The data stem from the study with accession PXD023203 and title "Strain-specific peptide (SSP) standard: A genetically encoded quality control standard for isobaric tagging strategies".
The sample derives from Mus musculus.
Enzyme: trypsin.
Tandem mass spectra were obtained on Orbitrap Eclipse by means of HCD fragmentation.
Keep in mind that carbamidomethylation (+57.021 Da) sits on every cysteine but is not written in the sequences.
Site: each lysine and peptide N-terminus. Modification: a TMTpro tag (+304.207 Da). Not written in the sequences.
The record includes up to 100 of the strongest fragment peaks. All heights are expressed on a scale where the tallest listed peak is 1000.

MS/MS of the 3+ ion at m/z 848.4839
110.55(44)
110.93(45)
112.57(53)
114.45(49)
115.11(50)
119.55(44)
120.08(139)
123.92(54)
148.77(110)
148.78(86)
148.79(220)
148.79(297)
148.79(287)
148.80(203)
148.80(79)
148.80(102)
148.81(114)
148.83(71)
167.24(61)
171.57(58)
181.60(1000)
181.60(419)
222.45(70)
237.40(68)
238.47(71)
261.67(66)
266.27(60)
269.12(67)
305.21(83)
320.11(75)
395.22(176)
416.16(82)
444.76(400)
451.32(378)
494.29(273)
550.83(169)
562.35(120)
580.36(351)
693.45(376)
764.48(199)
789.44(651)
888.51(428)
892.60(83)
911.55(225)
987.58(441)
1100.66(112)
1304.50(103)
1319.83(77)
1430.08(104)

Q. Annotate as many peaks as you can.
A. y1 +K (451.32) | y2 +E (580.36) | y3 +L (693.45) | y4 +A (764.48) | y5 +F (911.55) | b5 (789.44) | b6 +V (888.51) | b7 +V (987.58) | b8 +I (1100.66) | y2-H2O (562.35) | imm F (120.08) | tag ion (305.21)

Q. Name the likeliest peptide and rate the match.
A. LNAGEVVIGDGGFVFALEK, firm, 99%

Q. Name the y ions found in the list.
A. y1, y2, y3, y4 and y5.

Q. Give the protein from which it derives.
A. Betaine--homocysteine S-methyltransferase 1 (Bhmt, O35490), residues 17 to 35 (not unique: other genes encoding it, 1).

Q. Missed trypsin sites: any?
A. None.

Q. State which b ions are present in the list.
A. b5, b6, b7 and b8.